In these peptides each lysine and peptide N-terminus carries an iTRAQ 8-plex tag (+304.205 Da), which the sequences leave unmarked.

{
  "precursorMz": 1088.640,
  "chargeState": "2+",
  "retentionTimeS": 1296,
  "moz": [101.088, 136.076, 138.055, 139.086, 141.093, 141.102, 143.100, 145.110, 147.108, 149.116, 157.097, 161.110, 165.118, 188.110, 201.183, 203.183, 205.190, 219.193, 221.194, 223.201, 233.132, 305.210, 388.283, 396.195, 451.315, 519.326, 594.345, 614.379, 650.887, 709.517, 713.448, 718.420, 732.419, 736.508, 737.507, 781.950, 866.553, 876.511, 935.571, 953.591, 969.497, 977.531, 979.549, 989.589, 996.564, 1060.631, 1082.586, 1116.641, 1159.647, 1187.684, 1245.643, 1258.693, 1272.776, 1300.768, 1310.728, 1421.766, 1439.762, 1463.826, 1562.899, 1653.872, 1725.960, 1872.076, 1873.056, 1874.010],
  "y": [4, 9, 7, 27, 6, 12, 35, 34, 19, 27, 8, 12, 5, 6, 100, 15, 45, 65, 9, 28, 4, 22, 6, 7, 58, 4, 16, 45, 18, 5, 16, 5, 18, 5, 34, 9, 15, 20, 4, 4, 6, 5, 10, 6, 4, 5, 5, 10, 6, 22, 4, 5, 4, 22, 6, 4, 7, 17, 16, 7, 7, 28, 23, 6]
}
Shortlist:
1. KESYAIYVYK 0.99
PTMs: only the fixed ones; Formula: C82[13C]21H162N21[15N]3O26; Measured neutral mass: 2175.265 Da
Matched peaks: y1 451.315, y2 614.379, y3 713.448, y4 876.511, y5 989.589, y6 1060.631, y8 1310.728, y9 1439.762, b1 737.507, b2 866.553, b3 953.591, b4 1116.641, b5 1187.684, b5^2+ 594.345, b6 1300.768, b6^2+ 650.887, b7 1463.826, b7^2+ 732.419, b8 1562.899, b8^2+ 781.950, b9 1725.960, y9-H2O 1421.766, b3-H2O 935.571, a1 709.517, a6 1272.776, imm. Y 136.076, intact tag 305.210

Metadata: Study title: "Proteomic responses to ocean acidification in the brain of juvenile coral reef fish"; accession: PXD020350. Organism of origin: Acanthochromis polyacanthus. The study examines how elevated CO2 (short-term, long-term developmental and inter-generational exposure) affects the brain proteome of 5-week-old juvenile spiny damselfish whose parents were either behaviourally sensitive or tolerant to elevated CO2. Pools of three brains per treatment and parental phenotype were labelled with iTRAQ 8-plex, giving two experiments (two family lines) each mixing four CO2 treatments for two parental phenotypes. Recorded for this sample: material: whole brain; time: juvenile, 5 weeks old; extract: protein, tryptic peptides, SCX fractionated; mixed channels: control and elevated CO2 (short-term, long-term, inter-generational) for sensitive and tolerant parental phenotypes. The enzyme used for digestion was trypsin. Source instrument: Q Exactive HF.